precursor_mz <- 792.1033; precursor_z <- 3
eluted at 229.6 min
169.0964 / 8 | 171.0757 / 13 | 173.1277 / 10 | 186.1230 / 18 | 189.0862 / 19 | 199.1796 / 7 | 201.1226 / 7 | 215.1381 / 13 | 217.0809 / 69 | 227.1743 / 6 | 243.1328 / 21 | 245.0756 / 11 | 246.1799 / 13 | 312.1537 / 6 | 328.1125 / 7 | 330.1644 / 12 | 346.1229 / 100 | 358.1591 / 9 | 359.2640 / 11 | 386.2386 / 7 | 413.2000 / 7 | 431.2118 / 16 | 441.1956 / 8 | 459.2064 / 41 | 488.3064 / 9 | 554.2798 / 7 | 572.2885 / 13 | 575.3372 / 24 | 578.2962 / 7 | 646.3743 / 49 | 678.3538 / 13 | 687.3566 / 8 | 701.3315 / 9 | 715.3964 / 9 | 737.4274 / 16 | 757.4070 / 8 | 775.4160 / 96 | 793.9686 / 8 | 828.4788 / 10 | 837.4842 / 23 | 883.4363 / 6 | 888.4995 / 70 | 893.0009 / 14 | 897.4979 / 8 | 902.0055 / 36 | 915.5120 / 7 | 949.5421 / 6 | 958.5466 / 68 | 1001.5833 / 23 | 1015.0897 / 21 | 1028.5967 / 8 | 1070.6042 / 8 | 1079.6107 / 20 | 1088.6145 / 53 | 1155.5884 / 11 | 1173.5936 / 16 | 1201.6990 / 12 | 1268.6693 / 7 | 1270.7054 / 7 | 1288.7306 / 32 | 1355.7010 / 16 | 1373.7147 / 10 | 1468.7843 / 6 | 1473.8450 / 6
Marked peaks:
246.1799 y2
359.2640 y3
488.3064 y4
575.3372 y5
646.3743 y6
775.4160 y7
888.4995 y8
1001.5833 y9
1088.6145 y10
1201.6990 y11
1288.7306 y12
1473.8450 y13
737.4274 y13++
793.9686 y14++
837.4842 y15++
902.0055 y16++
958.5466 y17++
1015.0897 y18++
1079.6107 y19++
217.0809 b2
346.1229 b3
459.2064 b4
572.2885 b5
701.3315 b6
1173.5936 b10
1373.7147 b12
687.3566 b12++
757.4070 y7-H2O
1070.6042 y10-H2O
828.4788 y15-H2O++
893.0009 y16-H2O++
949.5421 y17-H2O++
328.1125 b3-H2O
441.1956 b4-H2O
554.2798 b5-H2O
883.4363 b8-H2O
1155.5884 b10-H2O
578.2962 b10-H2O++
1268.6693 b11-H2O
1355.7010 b12-H2O
678.3538 b12-H2O++
1468.7843 b13-H2O
189.0862 a2
431.2118 a4
173.1277 int. SL-CO
199.1796 int. IL-CO
201.1226 int. SL
215.1381 int. EI-CO
227.1743 int. IL
243.1328 int. EI
245.0756 int. DE
312.1537 int. LES-H2O
330.1644 int. LES
358.1591 int. DEI
386.2386 int. SLK(cam)
Proposed peptide: TDEILESLK(cam)SLSLLEASELVK 90%
Mods: carbamidomethylation on K9 | Precursor mass error: -0.4 ppm | Bond coverage: 18 of 20 | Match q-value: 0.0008 | Observed mass: 2373.288 Da | Stretches of unproven order: T1-D2, V20-K21

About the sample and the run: Sample details: organism: Synechococcus; treatment: cyanophage infection. Digestion enzyme: trypsin. Recorded with HCD fragmentation (instrument: Q Exactive).